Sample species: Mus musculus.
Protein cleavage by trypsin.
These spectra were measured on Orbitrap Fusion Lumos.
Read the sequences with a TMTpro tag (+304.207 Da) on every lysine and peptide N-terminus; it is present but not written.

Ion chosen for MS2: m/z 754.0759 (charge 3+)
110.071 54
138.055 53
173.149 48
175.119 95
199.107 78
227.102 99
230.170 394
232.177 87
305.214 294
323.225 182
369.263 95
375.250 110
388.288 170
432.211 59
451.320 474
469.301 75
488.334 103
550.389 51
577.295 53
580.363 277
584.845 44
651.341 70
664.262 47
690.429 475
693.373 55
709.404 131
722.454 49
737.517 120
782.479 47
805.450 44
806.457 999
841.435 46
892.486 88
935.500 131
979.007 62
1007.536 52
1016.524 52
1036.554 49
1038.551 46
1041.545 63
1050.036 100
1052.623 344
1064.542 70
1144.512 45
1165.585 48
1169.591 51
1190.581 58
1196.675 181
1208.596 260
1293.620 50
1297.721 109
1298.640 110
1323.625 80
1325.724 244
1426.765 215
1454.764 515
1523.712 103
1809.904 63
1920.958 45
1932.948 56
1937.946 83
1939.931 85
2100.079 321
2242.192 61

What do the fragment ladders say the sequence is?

Precursor: m/z 754.0759; charge: 3+; neutral mass: 2259.206 Da.

Start at 19.018 (water plus a proton) and follow the y series from the C-terminus:
y1 451.320: +432.302 = K(+304.21)
y2 580.363: +129.043 = E
y3 709.404: +129.041 = E
y4 806.457: +97.053 = P
y5 935.500: +129.043 = E
y6 1064.542: +129.042 = E
y8 1208.596: +144.054 = maybe G + S; order not shown
y9 1323.625: +115.029 = a mass that would fit D
y11 1523.712: +200.087 = maybe A + E; order not shown
Intact peptide (MH+) less the final y ion: 736.50 = K(+304.21) with the terminal +304.21

Start at 1.007 (a proton) and follow the b series from the N-terminus:
b1 737.517: +736.510 = K(+304.21) with the terminal +304.21
b(n) 1052.623: +315.106 = maybe E + W; order not shown
b(n) 1196.675: +144.052 = maybe G + S; order not shown
b(n) 1325.724: +129.049 = E
b(n) 1454.764: +129.040 = E
b(n) 1809.904: +355.140 = a gap, not read here
What is left from the last b ion to MH+ less water: 432.30 = K(+304.21)

What the steps support is K{200.087}{115.029}{144.052}EEPEEK; they leave the rest open.

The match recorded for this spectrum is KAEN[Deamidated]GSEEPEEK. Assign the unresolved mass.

Gap 200.087 -> AE (200.080)
Gap 115.029 -> N[Deamidated] (115.027)
Gap 144.052 -> GS (144.053)
The whole peptide comes to 2259.205 Da, against 2259.206 measured.

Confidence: 99%
Peaks accounted for: {"y(1) +K": 451.320, "y(2) +E": 580.363, "y(3) +E": 709.404, "y(4) +P": 806.457, "y(5) +E": 935.500, "y(6) +E": 1064.542, "y(8) +GS": 1208.596, "y(9) +N[Deamidated]": 1323.625, "y(11) +AE": 1523.712, "b(1) +K": 737.517, "b(1)^2+": 369.263, "b(3)^2+ +AE": 469.301, "b(4) +N[Deamidated]": 1052.623, "b(6) +GS": 1196.675, "b(7) +E": 1325.724, "b(8) +E": 1454.764, "b(11) +PEE": 1809.904, "y(8)-H2O": 1190.581, "a(7)": 1297.721, "a(8)": 1426.765, "internal EP-CO": 199.107, "internal EP": 227.102, "whole tag": 305.214}